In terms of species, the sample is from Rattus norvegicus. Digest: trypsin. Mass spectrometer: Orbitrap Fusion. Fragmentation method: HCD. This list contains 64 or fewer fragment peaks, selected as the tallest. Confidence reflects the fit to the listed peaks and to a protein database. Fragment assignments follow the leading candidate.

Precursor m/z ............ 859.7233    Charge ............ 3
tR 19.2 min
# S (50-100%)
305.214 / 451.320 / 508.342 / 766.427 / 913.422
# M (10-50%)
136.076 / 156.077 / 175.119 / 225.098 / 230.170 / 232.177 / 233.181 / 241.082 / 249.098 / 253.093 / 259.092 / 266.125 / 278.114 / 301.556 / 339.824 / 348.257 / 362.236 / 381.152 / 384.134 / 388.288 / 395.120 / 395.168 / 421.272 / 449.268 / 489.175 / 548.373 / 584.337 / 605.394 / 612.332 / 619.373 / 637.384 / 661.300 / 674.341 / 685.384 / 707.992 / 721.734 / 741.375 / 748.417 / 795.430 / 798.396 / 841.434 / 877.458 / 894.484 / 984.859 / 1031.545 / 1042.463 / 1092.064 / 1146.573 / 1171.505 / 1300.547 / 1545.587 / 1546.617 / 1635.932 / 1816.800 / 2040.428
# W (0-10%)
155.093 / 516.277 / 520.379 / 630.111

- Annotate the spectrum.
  {"y1": 451.320, "y2": 508.342, "y3": 637.384, "y4": 766.427, "y5": 894.484, "y6": 1031.545, "y6 2+": 516.277, "y7": 1146.573, "b1": 362.236, "b2": 449.268, "b3": 612.332, "b4": 741.375, "b5": 798.396, "b6": 913.422, "b7": 1042.463, "b8": 1171.505, "b9": 1300.547, "b11": 1546.617, "y3-H2O": 619.373, "y4-H2O": 748.417, "y5-NH3": 877.458, "a2": 421.272, "a3": 584.337, "int DH-CO": 225.098, "int EE-H2O": 241.082, "int DH": 253.093, "int EE": 259.092, "int HQ": 266.125, "int DHQ": 381.152, "int MDH": 384.134, "int HQE": 395.168, "imm. Y": 136.076, "whole tag": 305.214}

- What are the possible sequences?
  [TMTpro]-GSYEGDEEEMDHQEEGK[TMTpro]
Est. probability: 99%
Also possible: none in contention